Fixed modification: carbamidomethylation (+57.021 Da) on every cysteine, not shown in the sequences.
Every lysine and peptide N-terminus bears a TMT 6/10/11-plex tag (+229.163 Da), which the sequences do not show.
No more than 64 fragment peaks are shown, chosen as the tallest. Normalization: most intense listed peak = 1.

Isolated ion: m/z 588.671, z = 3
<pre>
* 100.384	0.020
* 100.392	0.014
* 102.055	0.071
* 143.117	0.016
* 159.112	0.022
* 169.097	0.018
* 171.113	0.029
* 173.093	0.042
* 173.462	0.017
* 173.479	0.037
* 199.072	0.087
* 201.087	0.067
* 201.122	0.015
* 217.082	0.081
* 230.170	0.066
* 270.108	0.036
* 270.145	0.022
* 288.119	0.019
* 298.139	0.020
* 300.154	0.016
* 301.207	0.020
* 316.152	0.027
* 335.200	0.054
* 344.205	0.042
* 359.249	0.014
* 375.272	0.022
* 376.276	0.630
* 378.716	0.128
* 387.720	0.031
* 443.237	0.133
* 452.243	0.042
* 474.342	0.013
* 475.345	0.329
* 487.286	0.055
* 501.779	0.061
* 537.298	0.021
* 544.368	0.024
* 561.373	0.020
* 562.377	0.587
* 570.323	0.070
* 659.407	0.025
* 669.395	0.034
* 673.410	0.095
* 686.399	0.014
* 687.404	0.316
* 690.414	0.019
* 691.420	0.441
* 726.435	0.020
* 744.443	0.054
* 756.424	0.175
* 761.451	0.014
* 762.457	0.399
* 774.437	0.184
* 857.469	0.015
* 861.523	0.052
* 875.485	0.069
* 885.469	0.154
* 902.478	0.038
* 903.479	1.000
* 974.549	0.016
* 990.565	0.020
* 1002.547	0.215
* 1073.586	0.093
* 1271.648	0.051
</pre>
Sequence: AWTVSEVAESVK
Assignment confidence: 99%
PTMs: only the fixed ones
Chemical formula: C74[13C]8H132N16[15N]2O24
Protein: Uncharacterized protein (CHLRE_06g294950v5, A0A2K3DQI2)
Position in protein: 177-188
Observed mass: 1762.991 Da
Residues the ladder does not order: T3-V4
Explained peaks:
903.479	b6
376.276	y1
562.377	y3
691.420	y4
762.457	y5
475.345	y2
687.404	b4
1002.547	b7
774.437	b5
756.424	b5-H2O
885.469	b6-H2O
673.410	y4-H2O
1073.586	b8
199.072	int. SE-H2O
217.082	int. SE
102.055	immonium E
570.323	b3-H2O
875.485	a6
201.087	int. AE
230.170	cleaved tag
487.286	b2
744.443	y5-H2O
861.523	y6
1271.648	b10-H2O
173.093	int. AE-CO
270.108	int. AES-H2O
669.395	b4-H2O
171.113	int. VA
316.152	int. VSE
659.407	a4
544.368	y3-H2O
301.207	b1
298.139	int. VSE-H2O
990.565	y7
288.119	int. AES
974.549	a7
143.117	int. VA-CO
300.154	int. EVA
201.122	int. TV
359.249	y1-NH3

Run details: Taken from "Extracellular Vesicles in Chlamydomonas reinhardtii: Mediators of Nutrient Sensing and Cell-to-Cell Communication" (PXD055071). Organism(s): Chlamydomonas reinhardtii. Conditions of this sample: material: extracellular vesicles from culture medium. enzyme=trypsin. MS instrument: Orbitrap Fusion | fragmentation: HCD.